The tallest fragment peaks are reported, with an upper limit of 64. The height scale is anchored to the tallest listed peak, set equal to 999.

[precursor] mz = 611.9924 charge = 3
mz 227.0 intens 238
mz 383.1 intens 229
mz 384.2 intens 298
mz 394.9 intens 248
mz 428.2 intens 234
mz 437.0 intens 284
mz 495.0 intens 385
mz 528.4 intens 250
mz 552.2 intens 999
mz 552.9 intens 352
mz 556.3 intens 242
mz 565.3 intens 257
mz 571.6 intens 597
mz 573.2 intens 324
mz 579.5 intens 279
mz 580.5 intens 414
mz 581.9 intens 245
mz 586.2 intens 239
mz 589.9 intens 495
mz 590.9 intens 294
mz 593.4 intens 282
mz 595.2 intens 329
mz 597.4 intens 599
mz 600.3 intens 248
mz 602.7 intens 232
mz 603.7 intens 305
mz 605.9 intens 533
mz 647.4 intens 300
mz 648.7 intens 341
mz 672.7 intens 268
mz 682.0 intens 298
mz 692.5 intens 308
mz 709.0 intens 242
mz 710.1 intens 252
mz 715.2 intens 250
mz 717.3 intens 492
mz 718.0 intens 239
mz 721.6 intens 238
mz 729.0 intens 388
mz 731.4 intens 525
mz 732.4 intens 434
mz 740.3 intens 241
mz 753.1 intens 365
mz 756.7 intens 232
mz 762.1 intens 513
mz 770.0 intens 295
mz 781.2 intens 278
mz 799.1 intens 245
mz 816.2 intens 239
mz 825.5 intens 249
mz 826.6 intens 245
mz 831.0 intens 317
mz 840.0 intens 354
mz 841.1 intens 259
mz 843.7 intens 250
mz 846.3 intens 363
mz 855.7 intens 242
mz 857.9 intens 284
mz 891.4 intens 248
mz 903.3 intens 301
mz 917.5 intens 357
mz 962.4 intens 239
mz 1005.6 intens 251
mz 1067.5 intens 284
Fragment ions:
| m/z | ion |
|---|---|
| 573.2 | y5 |
| 731.4 | y7 +GT |
| 846.3 | y8 +D |
| 495.0 | b7²⁺ |
| 552.2 | b8²⁺ +D |
| 682.0 | b11²⁺ +GTT |
| 717.3 | b12²⁺ +A |
| 383.1 | y3-H2O |
| 384.2 | y3-NH3 |
| 556.3 | y5-NH3 |
| 917.5 | b6 or y9 |
Sequence: (+229.16)-RYGPLTADGTTAPER (0.99)
PTMs: a TMT 6/10/11-plex tag on the N-terminus | Chemical formula: C76[13C]4H129N22[15N]O26 | Monoisotopic mass: 1832.9584 Da | Precursor error: -1.6 ppm | Intensity explained: 22% | Backbone bonds with an ion: 5 of 14 | Source protein: Tenascin-X (TNXB, P22105) | Location: 1235-1249 | Species: Homo sapiens

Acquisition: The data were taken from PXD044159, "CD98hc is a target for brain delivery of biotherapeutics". Sample from Homo sapiens. Proteins were proteolysed with trypsin. Spectra from Orbitrap Fusion, fragmentation method CID. Fragment m/z values are accurate only to about 0.5.